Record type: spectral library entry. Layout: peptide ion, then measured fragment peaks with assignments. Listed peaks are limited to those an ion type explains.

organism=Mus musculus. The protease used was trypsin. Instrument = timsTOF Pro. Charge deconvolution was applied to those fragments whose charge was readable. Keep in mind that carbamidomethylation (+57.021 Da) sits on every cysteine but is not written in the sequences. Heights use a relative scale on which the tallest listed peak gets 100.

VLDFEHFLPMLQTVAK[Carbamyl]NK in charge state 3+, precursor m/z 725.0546
(261.154,5.6) = y2+
(432.253,4.3) = y3+
(486.264,11.0) = y4-NH3+
(503.293,20.7) = y4+
(602.358,20.4) = y5+
(604.294,4.6) = b5+
(671.850,11.7) = b11++
(686.385,14.0) = y6-NH3+
(703.408,47.5) = y6+
(713.361,9.0) = a6+
(741.354,12.3) = b6+
(814.442,28.5) = y7-NH3+
(831.467,41.1) = y7+
(888.430,27.9) = b7+
(944.549,10.3) = y8+
(973.515,21.7) = a8+
(1001.511,100.0) = b8+
(1172.654,7.6) = y10+
(1229.598,28.4) = b10+
Match confidence: 0.90

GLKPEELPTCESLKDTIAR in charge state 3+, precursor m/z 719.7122
(452.258,2.6) = y8++
(460.286,7.6) = y4+
(575.310,11.1) = y5+
(703.413,11.8) = y6+
(749.411,3.1) = b7-H2O+
(767.426,7.7) = b7+
(807.925,4.5) = y14-H2O++
(816.504,3.3) = y7+
(872.444,2.6) = y15-H2O++
(903.523,5.0) = y8+
(1192.621,3.3) = y10+
(1293.656,11.5) = y11+
(1390.697,16.1) = y12+
(1503.768,8.2) = y13+
(1840.906,7.0) = y16-H2O+
(1858.925,100.0) = y16+
(2157.129,26.2) = parent+
Match confidence: 0.99